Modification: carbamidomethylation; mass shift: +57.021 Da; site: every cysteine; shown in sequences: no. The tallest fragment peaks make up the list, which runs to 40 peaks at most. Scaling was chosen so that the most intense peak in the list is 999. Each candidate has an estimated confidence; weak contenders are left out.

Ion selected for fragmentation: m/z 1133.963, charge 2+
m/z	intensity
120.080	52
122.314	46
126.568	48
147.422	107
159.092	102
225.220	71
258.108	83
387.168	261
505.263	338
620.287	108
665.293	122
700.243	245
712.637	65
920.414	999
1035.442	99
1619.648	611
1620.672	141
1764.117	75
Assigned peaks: 505.263 y5; 665.293 y6; 920.414 y9; 1035.442 y10; 1619.648 y15; 258.108 b2; 387.168 b3-H2O; 700.243 int. PEDNED; 120.080 Imm-F; 159.092 Imm-W
Matches:
  EQFGWPEDNEDPSACPSSSK (prob. 0.90)
Modified residues: only the fixed ones | Molecular formula: C95H135N25O38S | Calculated monoisotopic mass: 2265.9121 Da | Matched intensity: 81% | Bonds covered: 6 of 19 | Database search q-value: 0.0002 | Measured neutral mass: 2265.911 Da | Order taken from the database: E1-Q2, F3-W5, P6-E10, P12-A14, P16-K20

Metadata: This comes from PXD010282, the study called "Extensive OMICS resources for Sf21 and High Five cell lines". The study's record names Spodoptera frugiperda and Trichoplusia ni. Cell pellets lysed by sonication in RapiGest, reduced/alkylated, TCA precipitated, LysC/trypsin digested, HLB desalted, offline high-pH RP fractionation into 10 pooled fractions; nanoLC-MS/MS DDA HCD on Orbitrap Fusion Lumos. The proteins were cleaved with trypsin. The software merged each recognised isotope cluster into one peak at charge 1.